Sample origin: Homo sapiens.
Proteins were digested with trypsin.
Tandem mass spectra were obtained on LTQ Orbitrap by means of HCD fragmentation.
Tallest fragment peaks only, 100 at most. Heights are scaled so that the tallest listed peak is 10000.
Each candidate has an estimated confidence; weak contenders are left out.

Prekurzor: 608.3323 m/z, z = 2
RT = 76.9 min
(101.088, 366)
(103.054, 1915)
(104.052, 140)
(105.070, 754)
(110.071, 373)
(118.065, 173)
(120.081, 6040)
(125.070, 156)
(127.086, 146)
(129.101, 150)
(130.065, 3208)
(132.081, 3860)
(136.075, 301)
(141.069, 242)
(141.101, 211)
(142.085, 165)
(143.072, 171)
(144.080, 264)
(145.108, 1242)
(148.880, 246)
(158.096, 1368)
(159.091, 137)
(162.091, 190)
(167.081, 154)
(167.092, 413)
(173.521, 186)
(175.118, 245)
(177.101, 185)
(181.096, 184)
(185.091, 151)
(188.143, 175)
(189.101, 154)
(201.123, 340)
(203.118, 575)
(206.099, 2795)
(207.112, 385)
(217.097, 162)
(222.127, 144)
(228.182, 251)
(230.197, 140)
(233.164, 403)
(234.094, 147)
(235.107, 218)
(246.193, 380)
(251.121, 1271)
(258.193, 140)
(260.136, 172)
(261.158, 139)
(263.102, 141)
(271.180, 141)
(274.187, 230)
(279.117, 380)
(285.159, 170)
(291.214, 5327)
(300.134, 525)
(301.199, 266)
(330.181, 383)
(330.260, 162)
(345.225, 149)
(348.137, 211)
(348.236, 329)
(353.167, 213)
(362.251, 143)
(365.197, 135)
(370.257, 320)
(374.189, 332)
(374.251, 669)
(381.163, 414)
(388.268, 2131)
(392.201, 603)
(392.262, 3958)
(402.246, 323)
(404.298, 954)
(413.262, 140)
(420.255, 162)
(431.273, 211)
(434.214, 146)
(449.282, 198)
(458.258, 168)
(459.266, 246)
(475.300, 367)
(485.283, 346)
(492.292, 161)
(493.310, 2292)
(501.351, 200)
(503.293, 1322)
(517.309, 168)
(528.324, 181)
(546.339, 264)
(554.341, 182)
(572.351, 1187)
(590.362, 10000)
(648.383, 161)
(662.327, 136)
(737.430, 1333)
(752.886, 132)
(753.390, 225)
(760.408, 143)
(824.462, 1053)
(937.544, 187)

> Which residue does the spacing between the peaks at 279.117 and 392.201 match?
Delta = 113.084; match: leucine or isoleucine (L/I) (residue mass 113.084).

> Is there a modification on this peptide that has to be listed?
Yes, it bears an iTRAQ 4-plex tag on K9.

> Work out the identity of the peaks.
104.05 [imm(M)] | 120.08 [imm(F)] | 145.11 [whole tag] | 201.12 [LS internal] | 207.11 [SF-CO internal] | 217.10 [SF-H2O internal] | 233.16 [FL-CO internal] | 235.11 [SF internal] | 251.12 [a2] | 261.16 [FL internal] | 274.19 [y1-NH3] | 279.12 [b2] | 291.21 [y1] | 374.19 [b3-H2O] | 374.25 [y2-H2O] | 392.20 [b3] | 392.26 [y2] | 475.30 [y3-H2O] | 493.31 [y3] | 572.35 [y4-H2O] | 590.36 [y4] | 737.43 [y5] | 824.46 [y6] | 937.54 [y7]

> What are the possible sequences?
MFLSFPTTK(+144.10)
Chance of being right: 99%